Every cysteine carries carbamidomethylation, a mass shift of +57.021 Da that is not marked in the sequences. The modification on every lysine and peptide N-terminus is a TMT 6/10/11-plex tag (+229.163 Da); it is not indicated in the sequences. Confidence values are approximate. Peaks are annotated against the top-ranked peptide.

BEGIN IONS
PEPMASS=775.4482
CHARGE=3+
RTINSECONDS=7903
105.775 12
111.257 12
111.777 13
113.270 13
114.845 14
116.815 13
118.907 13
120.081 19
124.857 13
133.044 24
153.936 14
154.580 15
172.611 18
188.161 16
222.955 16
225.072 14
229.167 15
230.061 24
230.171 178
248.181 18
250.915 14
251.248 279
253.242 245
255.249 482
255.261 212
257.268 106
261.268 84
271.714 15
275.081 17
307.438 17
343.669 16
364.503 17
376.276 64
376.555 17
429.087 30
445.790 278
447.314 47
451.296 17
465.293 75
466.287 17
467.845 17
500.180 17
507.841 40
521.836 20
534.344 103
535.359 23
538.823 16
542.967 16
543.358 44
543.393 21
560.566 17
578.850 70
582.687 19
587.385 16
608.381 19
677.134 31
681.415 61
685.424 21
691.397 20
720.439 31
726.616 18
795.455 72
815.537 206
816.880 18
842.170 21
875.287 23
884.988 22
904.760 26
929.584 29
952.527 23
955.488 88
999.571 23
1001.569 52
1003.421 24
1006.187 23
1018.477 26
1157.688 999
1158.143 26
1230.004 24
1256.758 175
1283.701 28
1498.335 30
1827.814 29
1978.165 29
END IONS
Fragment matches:
376.276  y1 +K
447.314  y2 +A
534.344  y3 +S
681.415  y4 +F
795.455  y5 +N
955.488  y6 +C
815.537  b3 +IKD
929.584  b4 +N
465.293  b4(2+)
521.836  b5(2+) +I
1157.688  b6 +D
1256.758  b7 +V
685.424  b8(2+) +L
120.081  Imm-F
133.044  Imm-C(cam)
230.171  intact tag
Proposed sequence: IKDNIDVLCNFSAK
Confidence: near certain
Modifications: only the fixed ones | Formula: C95[13C]12H177N22[15N]3O29S | Bonds covered: 11 of 13 | Source protein: NOP2 nucleolar protein homolog (yeast) (A0A3Q2DKW4) | Residues: 265-278 | Organism: Cyprinodon variegatus | Neutral mass: 2323.323 Da | Residues whose order the peaks leave open: I1-D3

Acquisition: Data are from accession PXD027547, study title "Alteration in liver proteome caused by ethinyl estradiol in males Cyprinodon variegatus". The sample was taken from Cyprinodon variegatus. Experimental condition: run type: fraction series; material: liver; sex: male; TMT mix: 5 ethinyl estradiol 100 ng/L pools and 5 solvent control (DMSO) pools; time: 7 days exposure. Peptides were produced with trypsin as the protease. Which instrument? LTQ Orbitrap Elite.